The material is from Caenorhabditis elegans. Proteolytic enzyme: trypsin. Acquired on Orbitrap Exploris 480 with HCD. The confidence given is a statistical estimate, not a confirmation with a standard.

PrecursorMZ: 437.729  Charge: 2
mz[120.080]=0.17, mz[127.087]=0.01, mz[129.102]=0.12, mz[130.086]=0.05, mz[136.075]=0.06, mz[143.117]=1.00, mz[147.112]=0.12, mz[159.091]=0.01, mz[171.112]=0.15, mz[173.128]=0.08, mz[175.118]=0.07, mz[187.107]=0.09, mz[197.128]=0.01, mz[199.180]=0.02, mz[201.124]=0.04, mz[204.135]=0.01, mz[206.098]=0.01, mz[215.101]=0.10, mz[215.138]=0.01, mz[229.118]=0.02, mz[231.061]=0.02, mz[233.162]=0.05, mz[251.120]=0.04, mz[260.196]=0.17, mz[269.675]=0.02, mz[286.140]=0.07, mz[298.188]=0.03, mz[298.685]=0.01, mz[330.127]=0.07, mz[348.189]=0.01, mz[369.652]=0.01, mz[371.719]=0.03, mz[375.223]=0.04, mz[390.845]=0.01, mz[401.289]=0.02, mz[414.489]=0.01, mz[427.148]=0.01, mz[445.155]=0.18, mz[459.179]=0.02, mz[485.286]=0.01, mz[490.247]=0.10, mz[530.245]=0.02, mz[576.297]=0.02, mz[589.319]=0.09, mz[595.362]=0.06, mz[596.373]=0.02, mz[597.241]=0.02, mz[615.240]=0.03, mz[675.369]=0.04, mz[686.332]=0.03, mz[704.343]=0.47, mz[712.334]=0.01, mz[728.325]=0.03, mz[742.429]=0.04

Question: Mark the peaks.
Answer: 147.11: y_1, 260.20: y_2, 375.22: y_3, 490.25: y_4, 589.32: y_5, 704.34: y_6, 171.11: b_2, 286.14: b_3, 129.10: y_1-H2O, 130.09: y_1-NH3, 686.33: y_6-H2O, 143.12: a_2, 187.11: internal DV-CO, 201.12: internal LD-CO, 215.10: internal DV, 229.12: internal LD, 231.06: internal DD, 330.13: internal DVD, 445.16: internal DVDD

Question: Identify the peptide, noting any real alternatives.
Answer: GLDVDDIK
Confidence: 99%

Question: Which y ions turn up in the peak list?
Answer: y1, y2, y3, y4, y5 and y6.

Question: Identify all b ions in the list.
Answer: b2 and b3.

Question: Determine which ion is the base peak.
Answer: Peak m/z 143.117 -> a_2: the first 2 residues (GL), charge 1+, minus CO.

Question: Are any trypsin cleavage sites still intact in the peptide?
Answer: Count: 0.